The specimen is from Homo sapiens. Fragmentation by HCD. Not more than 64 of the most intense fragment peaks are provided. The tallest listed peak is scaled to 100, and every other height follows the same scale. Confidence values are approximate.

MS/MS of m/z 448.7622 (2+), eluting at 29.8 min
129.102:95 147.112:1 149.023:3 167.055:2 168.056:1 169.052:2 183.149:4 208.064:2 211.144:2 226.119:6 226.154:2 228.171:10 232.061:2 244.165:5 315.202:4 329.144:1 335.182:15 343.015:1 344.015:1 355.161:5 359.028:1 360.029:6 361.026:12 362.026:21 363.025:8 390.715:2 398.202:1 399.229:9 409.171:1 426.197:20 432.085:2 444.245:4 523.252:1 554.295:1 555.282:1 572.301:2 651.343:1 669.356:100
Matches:
- VKPQEAPK | confident, 99%
Modified residues: none | Elemental formula: C40H69N11O12 | Calculated mass: 895.5127 Da | Share of listed intensity explained: 80% | Observed mass: 895.510 Da | Order not shown by the fragments: none
Annotation: y1 at 147.112, y2 at 244.165, y3 at 315.202, y4 at 444.245, y5 at 572.301, y6 at 669.356, y6^2 at 335.182, y7^2 at 399.229, b2 at 228.171, y1-18 at 129.102, y2-18 at 226.154, y5-18 at 554.295, y5-17 at 555.282, y6-18 at 651.343, y7-17^2 at 390.715, b2-17 at 211.144, int(PQ) at 226.119, int(QEA) at 329.144, int(PQE) at 355.161, int(PQEA) at 426.197, int(PQEAP) at 523.252